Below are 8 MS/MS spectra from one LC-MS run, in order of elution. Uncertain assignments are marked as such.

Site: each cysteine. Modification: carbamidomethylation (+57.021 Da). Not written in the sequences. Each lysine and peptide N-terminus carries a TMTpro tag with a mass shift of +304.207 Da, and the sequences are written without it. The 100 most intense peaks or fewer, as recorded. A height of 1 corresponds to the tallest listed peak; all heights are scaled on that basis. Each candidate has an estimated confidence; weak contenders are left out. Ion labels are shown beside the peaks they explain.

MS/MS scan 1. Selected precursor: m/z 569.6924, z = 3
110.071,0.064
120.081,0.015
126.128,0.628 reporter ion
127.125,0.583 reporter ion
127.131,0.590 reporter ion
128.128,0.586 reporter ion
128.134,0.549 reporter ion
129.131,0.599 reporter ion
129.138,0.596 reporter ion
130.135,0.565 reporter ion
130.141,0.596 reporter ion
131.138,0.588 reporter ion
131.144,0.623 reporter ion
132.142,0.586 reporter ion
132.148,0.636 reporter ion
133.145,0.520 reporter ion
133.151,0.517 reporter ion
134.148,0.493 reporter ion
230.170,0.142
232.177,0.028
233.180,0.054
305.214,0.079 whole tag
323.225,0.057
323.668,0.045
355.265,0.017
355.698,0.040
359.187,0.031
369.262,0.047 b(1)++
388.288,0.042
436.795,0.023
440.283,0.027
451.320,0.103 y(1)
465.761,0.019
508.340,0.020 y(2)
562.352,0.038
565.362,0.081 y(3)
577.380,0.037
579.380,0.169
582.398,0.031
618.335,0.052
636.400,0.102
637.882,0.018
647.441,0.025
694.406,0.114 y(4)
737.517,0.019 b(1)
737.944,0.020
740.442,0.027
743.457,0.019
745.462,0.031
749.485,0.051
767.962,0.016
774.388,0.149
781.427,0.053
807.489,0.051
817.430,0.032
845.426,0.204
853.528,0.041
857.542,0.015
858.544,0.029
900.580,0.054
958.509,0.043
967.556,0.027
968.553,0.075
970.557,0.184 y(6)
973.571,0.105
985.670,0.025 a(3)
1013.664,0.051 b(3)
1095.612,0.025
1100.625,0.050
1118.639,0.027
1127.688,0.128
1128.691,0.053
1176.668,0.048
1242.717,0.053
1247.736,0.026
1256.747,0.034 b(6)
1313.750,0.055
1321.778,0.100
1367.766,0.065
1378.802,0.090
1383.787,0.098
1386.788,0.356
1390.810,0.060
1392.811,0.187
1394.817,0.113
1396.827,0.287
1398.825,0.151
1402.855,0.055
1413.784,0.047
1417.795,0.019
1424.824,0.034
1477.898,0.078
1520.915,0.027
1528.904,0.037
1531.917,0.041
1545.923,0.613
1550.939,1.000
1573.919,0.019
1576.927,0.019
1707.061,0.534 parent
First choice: KIYEGGK
Confidence: 0.65
Other candidates: KYIEGGK (confidence 0.20)
These differ by one swap of neighbours.

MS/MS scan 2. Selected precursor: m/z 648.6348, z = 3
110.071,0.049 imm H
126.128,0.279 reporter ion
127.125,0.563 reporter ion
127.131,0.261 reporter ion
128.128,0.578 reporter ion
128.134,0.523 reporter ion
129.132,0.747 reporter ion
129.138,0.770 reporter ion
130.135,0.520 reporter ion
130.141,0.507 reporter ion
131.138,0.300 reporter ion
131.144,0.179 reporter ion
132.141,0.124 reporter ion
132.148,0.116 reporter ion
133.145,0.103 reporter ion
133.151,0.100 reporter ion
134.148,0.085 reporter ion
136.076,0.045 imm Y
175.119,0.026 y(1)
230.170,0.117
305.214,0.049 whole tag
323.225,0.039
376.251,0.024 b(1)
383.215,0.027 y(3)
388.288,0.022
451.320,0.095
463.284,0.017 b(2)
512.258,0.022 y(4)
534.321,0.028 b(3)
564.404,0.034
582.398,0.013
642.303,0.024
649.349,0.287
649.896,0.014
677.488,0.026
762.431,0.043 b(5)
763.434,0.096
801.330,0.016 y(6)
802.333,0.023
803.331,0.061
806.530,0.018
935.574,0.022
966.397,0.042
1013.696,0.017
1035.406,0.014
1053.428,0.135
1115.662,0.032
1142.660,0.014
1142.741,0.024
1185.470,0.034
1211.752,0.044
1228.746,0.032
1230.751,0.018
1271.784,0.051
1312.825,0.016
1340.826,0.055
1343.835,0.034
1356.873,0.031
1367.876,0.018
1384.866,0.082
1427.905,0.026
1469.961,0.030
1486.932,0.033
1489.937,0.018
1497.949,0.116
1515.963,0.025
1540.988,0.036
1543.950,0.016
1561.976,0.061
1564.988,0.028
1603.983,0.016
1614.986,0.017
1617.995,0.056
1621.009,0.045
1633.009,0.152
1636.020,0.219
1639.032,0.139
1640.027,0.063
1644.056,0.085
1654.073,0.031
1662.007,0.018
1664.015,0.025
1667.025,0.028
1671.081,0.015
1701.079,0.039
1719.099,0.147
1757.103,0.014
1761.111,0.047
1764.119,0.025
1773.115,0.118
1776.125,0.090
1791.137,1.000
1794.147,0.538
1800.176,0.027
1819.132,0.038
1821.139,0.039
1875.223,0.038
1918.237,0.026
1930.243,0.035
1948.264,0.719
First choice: ASADLMSYCEEHAR
Confidence: 0.90
PTMs: only the fixed ones | Matched intensity: 51%

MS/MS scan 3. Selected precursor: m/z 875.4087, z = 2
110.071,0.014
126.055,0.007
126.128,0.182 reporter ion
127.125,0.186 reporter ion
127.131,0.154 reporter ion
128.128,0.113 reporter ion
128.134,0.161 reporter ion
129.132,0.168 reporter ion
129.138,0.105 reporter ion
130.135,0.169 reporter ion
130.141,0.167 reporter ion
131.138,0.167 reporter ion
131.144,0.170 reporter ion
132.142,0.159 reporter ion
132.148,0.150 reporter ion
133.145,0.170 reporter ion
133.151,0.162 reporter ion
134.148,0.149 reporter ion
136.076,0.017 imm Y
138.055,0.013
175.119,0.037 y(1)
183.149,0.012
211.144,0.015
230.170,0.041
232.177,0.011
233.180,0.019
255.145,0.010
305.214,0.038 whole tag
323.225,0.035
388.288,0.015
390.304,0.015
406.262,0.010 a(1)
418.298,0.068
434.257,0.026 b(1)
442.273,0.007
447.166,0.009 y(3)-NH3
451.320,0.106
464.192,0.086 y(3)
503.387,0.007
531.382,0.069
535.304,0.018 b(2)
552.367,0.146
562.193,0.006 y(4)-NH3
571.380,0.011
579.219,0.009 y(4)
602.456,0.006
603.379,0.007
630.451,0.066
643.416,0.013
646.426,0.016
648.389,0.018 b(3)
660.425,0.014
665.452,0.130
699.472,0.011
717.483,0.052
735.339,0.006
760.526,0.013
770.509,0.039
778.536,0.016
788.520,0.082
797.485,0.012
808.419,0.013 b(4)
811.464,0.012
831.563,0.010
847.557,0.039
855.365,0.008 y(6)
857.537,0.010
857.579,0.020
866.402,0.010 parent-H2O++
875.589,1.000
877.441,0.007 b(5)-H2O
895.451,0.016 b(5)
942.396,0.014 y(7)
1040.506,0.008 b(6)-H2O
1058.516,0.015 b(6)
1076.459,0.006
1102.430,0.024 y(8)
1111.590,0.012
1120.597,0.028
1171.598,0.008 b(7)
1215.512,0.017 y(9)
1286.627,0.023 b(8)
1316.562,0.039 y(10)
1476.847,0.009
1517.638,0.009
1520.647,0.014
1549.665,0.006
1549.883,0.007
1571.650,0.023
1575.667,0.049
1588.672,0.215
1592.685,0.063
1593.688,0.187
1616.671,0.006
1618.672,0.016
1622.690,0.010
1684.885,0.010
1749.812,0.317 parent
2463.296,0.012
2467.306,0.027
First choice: ETICSYLDCER
Confidence: 0.99
PTMs: only the fixed ones | Matched intensity: 53%

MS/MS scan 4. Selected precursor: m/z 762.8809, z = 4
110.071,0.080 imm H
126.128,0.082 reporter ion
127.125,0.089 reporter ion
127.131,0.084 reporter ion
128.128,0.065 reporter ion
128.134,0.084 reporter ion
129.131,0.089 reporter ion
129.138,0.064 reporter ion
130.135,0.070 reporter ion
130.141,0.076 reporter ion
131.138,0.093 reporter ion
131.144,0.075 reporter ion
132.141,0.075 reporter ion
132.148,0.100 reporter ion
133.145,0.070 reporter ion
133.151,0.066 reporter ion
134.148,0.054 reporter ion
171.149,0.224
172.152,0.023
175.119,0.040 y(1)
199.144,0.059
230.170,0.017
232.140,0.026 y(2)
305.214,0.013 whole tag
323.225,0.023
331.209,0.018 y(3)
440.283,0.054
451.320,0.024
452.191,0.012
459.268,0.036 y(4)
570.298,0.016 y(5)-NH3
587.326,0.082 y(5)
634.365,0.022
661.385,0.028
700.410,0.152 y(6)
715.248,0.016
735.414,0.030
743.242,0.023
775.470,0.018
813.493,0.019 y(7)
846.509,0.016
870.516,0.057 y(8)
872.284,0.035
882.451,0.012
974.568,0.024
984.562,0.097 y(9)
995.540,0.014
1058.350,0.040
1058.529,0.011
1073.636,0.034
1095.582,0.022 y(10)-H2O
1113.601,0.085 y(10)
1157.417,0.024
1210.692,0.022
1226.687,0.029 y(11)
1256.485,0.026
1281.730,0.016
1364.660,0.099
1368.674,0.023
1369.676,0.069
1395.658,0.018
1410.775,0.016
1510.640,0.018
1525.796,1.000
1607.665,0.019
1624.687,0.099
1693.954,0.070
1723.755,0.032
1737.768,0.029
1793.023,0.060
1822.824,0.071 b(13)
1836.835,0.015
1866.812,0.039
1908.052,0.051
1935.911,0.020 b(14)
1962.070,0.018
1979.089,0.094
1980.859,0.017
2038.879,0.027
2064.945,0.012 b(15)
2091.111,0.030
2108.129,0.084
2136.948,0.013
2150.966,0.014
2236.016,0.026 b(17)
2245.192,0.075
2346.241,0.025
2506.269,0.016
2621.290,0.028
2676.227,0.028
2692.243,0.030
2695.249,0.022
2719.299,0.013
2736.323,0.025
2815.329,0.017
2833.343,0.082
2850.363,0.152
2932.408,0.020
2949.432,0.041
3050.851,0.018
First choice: VVNDDCTHEADVYIENGIIQQVGR
Confidence: 0.90
PTMs: only the fixed ones | Matched intensity: 39%

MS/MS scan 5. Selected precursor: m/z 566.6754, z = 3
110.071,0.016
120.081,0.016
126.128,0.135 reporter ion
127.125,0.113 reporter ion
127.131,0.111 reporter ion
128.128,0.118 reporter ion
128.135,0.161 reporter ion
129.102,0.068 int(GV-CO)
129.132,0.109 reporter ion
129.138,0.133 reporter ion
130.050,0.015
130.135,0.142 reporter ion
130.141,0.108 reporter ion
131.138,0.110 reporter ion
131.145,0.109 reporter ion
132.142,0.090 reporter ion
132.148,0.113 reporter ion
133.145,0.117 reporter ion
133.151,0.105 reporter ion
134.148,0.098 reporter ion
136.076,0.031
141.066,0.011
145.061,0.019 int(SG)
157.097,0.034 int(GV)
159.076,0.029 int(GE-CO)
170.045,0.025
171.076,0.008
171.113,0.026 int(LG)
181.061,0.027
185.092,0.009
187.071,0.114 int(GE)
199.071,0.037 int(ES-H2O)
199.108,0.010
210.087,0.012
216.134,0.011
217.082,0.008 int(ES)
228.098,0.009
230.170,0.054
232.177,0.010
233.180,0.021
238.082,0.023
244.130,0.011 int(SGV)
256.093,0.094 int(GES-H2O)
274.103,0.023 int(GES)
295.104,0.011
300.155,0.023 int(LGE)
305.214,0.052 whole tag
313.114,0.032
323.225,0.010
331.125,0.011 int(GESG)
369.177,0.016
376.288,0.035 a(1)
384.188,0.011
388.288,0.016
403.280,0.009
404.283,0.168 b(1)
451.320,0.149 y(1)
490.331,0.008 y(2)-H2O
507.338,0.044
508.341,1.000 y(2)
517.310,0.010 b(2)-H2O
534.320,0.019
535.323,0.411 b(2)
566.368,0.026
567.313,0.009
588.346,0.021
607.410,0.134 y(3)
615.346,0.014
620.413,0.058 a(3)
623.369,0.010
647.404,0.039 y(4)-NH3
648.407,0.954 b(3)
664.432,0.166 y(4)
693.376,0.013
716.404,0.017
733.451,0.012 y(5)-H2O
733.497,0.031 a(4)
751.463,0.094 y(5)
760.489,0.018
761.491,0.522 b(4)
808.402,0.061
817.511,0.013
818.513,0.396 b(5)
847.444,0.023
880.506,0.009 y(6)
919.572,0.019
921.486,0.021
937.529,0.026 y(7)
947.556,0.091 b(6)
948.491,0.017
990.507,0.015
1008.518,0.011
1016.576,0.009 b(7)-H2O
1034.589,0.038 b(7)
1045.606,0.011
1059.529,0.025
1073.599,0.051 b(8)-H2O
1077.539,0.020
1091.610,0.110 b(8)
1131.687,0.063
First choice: VMLLGESGVGK
Confidence: 0.99
PTMs: only the fixed ones | Matched intensity: 89%

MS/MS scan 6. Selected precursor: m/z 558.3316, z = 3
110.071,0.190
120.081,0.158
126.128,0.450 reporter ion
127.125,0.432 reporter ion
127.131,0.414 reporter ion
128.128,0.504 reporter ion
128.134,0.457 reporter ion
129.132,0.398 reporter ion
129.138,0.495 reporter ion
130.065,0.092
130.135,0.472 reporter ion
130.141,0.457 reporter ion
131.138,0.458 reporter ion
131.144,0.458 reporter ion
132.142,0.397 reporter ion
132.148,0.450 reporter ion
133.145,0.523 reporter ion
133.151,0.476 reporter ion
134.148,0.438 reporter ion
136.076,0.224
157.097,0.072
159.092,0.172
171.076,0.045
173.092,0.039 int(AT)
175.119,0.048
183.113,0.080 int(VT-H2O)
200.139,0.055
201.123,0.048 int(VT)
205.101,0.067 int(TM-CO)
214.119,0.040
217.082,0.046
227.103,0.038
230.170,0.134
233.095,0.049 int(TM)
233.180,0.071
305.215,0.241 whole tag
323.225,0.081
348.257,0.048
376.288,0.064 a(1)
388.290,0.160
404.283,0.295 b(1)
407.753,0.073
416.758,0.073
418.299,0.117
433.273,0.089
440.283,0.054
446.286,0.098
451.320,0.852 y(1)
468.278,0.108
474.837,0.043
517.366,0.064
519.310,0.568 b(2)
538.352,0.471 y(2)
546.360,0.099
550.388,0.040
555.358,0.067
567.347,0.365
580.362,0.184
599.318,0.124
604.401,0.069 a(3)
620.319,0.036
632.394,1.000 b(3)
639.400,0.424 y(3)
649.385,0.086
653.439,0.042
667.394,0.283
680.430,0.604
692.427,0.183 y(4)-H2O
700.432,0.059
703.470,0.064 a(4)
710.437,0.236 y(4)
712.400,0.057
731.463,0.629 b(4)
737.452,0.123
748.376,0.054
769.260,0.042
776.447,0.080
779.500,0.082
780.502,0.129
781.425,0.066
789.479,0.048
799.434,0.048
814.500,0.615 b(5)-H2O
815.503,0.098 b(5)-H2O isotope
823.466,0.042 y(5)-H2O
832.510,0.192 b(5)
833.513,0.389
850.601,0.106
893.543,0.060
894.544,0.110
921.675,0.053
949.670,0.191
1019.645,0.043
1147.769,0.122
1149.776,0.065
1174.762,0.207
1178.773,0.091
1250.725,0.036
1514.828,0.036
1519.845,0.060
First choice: VDLVTMATSK
Confidence: 0.99
PTMs: only the fixed ones | Matched intensity: 67%

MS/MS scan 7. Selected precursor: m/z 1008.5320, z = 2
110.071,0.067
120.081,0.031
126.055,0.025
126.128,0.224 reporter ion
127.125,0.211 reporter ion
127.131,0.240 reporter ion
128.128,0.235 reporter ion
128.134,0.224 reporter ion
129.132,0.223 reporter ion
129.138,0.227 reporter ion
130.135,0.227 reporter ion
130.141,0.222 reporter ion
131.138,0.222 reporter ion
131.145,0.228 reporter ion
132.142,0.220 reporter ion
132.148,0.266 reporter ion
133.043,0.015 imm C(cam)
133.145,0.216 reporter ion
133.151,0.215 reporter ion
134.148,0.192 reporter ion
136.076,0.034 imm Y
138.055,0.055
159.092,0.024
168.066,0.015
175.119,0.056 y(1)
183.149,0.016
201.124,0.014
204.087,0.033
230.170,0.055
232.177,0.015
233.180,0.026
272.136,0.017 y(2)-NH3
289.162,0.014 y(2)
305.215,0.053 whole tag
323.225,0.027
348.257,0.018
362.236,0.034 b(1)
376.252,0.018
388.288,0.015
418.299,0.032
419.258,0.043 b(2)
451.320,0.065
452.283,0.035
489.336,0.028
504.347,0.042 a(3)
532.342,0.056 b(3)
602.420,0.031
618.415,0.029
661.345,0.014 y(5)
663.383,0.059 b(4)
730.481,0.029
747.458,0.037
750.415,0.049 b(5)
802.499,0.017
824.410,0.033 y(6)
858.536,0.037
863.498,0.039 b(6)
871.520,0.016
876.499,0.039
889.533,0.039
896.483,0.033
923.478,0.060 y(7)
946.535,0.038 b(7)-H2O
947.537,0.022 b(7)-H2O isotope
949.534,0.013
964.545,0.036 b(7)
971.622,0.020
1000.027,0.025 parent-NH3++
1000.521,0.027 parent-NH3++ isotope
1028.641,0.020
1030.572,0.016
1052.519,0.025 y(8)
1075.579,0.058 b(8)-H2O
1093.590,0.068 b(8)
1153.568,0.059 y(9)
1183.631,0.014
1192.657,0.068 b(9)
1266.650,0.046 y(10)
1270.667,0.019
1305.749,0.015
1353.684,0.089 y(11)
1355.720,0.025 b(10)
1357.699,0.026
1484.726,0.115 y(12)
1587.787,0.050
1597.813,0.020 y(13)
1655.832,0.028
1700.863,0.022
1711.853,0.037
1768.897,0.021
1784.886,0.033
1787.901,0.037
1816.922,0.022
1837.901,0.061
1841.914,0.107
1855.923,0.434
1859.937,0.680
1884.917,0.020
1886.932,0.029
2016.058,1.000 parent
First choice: GGIMSLTEVYCLVNR
Confidence: 0.99
PTMs: only the fixed ones | Matched intensity: 69%

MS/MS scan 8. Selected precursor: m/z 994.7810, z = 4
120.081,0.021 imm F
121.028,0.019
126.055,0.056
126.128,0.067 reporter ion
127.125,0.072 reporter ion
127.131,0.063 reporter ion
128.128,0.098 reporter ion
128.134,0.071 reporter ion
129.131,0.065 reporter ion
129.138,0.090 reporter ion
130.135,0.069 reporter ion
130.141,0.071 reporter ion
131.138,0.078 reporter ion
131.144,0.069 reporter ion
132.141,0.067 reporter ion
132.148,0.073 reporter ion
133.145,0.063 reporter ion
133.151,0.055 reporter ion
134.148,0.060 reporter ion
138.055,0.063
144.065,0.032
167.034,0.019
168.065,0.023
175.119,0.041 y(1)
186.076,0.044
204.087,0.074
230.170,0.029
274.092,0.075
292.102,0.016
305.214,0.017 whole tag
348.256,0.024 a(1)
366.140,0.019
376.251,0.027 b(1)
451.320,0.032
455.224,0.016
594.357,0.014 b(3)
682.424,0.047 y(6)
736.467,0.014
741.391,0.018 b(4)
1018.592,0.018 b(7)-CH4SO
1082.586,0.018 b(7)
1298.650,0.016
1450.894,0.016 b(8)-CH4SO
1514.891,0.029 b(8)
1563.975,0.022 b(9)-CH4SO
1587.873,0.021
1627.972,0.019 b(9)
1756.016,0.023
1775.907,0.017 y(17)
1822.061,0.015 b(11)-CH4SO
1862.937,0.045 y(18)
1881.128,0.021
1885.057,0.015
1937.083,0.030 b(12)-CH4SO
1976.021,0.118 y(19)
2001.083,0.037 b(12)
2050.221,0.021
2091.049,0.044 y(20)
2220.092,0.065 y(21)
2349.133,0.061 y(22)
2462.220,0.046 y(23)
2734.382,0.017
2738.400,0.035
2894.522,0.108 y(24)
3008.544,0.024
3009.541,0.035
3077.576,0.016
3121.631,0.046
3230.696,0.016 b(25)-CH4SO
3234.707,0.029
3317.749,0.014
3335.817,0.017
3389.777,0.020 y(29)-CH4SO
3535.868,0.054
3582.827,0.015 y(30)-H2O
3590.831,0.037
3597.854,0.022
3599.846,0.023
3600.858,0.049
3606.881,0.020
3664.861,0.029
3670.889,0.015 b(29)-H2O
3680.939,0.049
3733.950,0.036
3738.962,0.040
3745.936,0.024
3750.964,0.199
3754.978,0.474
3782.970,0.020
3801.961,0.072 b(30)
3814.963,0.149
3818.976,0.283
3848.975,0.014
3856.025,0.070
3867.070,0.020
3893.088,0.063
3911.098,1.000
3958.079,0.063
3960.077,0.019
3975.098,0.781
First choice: AFAM(ox)IIDKLEEDISSSMTNSTAASRPPVTLR
Confidence: 0.90
PTMs: oxidation on M4 | Matched intensity: 33%

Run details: The sample was taken from Rattus norvegicus. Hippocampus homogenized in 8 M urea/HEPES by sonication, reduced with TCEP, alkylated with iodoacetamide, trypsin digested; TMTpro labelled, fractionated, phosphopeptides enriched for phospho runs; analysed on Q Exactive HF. Sample conditions: material: hippocampus; time: young adult (8 weeks old at start); tmt mix: ethanol gavage and water gavage rats; fraction: 15. Digestion: trypsin. Data acquired on Q Exactive HF.